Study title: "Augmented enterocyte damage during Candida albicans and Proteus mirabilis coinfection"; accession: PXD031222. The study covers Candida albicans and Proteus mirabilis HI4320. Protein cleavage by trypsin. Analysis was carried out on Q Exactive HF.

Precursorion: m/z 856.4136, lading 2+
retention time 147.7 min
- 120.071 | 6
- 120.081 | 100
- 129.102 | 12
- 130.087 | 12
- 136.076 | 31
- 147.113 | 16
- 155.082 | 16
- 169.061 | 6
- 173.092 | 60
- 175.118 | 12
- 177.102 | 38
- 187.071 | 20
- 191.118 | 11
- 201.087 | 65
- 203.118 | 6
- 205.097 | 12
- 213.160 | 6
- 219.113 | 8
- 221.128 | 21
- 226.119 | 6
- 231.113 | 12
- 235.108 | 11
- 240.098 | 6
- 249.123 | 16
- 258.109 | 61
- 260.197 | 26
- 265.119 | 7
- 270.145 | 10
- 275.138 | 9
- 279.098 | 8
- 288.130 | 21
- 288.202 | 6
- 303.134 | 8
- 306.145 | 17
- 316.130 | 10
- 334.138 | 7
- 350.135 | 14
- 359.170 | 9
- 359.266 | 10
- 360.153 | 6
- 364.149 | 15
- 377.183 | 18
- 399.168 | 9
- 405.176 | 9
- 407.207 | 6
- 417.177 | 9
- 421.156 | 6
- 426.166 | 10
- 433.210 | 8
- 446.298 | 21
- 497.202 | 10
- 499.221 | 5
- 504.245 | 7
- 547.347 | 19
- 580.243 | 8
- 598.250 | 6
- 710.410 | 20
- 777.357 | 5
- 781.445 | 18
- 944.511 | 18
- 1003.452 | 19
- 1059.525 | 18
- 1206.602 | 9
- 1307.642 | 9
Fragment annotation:
m/z 120.081: imm. F
m/z 129.102: y_1-18
m/z 130.087: y_1-17
m/z 136.076: imm. Y
m/z 147.113: y_1
m/z 169.061: internal EG-18
m/z 173.092: a_2
m/z 177.102: internal GF-28
m/z 187.071: internal EG
m/z 201.087: b_2
m/z 205.097: internal GF
m/z 213.160: internal VL
m/z 221.128: internal FT-28
m/z 231.113: internal FT-18
m/z 235.108: internal YA
m/z 240.098: b_3-18
m/z 249.123: internal FT
m/z 258.109: b_3
m/z 260.197: y_2
m/z 265.119: internal YT
m/z 279.098: internal DY
m/z 306.145: internal GFT
m/z 316.130: internal EGF-18
m/z 334.138: internal EGF
m/z 350.135: internal DYA
m/z 359.266: y_3
m/z 364.149: internal TFD
m/z 377.183: a_4
m/z 405.176: b_4
m/z 426.166: internal FDY
m/z 446.298: y_4
m/z 497.202: internal FDYA
m/z 499.221: internal YAYT
m/z 547.347: y_5
m/z 710.410: y_6
m/z 781.445: y_7
m/z 944.511: y_8
m/z 1059.525: y_9
m/z 1206.602: y_10
m/z 1307.642: y_11
Top candidate: AEGFTFDYAYTSVLK (99%)
PTMs: none
Formula: C81H114N16O25
Monoisotopic mass: 1710.8141 Da
Precursor mass error: -0.9 ppm
Explained intensity: 79%
Cleavages seen: 13 of 14